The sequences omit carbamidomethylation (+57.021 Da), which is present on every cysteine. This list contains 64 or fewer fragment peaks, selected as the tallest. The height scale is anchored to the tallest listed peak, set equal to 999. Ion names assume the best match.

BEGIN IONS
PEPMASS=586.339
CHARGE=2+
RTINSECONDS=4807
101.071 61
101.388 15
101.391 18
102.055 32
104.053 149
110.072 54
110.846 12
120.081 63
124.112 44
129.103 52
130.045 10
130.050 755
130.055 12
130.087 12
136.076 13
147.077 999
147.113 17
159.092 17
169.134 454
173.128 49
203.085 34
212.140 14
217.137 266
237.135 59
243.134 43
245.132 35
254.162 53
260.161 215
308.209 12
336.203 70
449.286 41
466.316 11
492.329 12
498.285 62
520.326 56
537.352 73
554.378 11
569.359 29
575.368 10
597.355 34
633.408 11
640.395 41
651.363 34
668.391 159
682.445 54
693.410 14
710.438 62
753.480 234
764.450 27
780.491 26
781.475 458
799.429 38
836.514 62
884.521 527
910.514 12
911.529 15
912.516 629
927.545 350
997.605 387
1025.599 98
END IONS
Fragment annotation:
- imm(Q), 101.071
- imm(M), 104.053
- y1-NH3, 130.050
- y1, 147.077
- int(AM), 203.085
- a2, 217.137
- y2-NH3, 243.134
- b2, 245.132
- int(PR), 254.162
- y2, 260.161
- int(PRVL), 466.316
- b4, 498.285
- int(PRVLA), 537.352
- a5, 569.359
- b5, 597.355
- int(PRVLAM), 668.391
- a6, 682.445
- b6-NH3, 693.410
- b6, 710.438
- a7, 753.480
- b7-NH3, 764.450
- b7, 781.475
- a8, 884.521
- y8-NH3, 910.514
- b8, 912.516
- y8, 927.545
- a9, 997.605
- b9, 1025.599
Candidates:
#1 LMPRVLAMIQ 99%
Modifications: none
Molecular formula: C52H94N14O12S2
Monoisotopic mass: 1170.6617 Da
Explained intensity: 81%
Cleavages seen: 7 of 9
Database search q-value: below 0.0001
Protein's organism: Mus musculus
Precursor neutral mass: 1170.663 Da

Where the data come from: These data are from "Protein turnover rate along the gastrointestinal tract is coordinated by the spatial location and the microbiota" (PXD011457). The specimen is from Mus musculus. Sample conditions: fraction: SAX fraction pH 3. Digestion protease: trypsin. Ion dissociation was performed by HCD.